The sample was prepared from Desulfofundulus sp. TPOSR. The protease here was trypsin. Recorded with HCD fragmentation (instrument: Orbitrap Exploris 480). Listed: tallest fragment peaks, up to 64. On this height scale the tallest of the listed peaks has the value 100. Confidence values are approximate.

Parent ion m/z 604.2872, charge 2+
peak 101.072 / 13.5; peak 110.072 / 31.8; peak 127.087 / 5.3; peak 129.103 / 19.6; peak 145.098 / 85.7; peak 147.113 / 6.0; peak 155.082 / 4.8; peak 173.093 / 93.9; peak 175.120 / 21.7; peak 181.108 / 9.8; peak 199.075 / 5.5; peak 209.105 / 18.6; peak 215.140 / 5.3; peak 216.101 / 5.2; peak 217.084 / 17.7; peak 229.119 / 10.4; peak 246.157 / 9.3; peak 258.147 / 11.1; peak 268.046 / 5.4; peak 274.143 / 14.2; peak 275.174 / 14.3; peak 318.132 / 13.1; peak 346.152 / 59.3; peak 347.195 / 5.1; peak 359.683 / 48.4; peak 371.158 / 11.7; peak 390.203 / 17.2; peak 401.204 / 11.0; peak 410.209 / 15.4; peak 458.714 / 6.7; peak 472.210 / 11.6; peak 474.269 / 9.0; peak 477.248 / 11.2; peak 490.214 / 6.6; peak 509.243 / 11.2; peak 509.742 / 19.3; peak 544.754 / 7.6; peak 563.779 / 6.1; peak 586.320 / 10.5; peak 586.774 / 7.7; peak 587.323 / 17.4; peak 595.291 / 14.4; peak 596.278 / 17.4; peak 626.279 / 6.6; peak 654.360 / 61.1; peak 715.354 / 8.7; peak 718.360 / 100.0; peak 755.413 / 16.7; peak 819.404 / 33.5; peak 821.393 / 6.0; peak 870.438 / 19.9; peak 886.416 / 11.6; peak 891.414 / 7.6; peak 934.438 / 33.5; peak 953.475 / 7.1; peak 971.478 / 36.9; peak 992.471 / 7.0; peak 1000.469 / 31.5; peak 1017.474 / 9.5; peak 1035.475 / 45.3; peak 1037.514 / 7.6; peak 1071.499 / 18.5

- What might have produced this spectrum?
  TATDTPM[Oxidation]EVAR
Certainty: 99%

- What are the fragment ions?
  y6 = 718.360, b2 = 173.093, a2 = 145.098, y6-CH4SO = 654.360, y6++ = 359.683, y9 = 1035.475, y9-CH4SO = 971.478, y7 = 819.404, y8 = 934.438, y1 = 175.120, y8-CH4SO = 870.438, int. TD = 217.084, y7-CH4SO = 755.413, y7++ = 410.209, precursor-H2O++ = 595.291, b3 = 274.143, int. TDT = 318.132, b4-H2O = 371.158, b5-H2O = 472.210, y9-H2O++ = 509.243, y7-H2O++ = 401.204, int. EV = 229.119, y9-H2O = 1017.474, y2 = 246.157, y4 = 474.269, y10-H2O++ = 544.754, y8-H2O++ = 458.714, b5 = 490.214, b2-H2O = 155.082

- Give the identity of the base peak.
  Peak m/z 718.360 -> y6: the last 6 residues (PMEVAR), charge 1+.

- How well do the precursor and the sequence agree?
  The theoretical value, m/z 604.2848, yields a relative error of +4.0 ppm.

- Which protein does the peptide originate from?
  Formimidoyltetrahydrofolate cyclodeaminase (GFC01_07390, A0A6N7IPW1, Desulfofundulus thermobenzoicus), residues 115 to 125 (not unique: other genes encoding it, 1).

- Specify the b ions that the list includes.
  b2, b3 and b5.